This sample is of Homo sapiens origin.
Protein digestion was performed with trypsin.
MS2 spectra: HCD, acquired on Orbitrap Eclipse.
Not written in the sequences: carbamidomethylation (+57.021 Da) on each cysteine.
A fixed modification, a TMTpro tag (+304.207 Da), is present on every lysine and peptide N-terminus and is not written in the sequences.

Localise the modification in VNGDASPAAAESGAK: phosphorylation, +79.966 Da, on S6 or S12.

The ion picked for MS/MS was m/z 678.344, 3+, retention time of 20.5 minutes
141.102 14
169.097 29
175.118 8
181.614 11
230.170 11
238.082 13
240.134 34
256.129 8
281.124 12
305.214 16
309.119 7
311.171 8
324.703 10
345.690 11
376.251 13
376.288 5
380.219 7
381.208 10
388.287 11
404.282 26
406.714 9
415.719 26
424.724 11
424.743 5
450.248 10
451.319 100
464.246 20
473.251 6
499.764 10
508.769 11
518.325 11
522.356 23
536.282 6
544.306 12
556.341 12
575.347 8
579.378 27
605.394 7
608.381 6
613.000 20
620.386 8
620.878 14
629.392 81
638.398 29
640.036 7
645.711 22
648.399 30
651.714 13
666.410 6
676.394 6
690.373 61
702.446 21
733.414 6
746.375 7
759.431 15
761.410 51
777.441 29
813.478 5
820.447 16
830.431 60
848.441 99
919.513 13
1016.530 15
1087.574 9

Putting the modification on S12 matches b6 at 848.441, b8 at 1016.530 and b9 at 1087.574; putting it on S6 does not. Modified at S12: VNGDASPAAAES(ph)GAK.

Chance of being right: 99%
Annotation:
y1: 451.319
b6: 848.441
b4: 690.373
b6-H2O: 830.431
b5: 761.410
internal PAA: 240.134
y4-H3PO4: 648.399
internal PA: 169.097
y5-H3PO4: 777.441
y3: 579.378
b1: 404.282
y2: 522.356
cleaved tag: 305.214
a6: 820.447
b8: 1016.530
internal PA-CO: 141.102
y7-H3PO4: 919.513
y9-H3PO4++: 544.306
b2: 518.325
y4-H3PO4++: 324.703
b9: 1087.574
b3: 575.347
internal PAAA: 311.171
internal ASP: 256.129
y4: 746.375
a5: 733.414
a1: 376.288
y6-H3PO4++: 424.743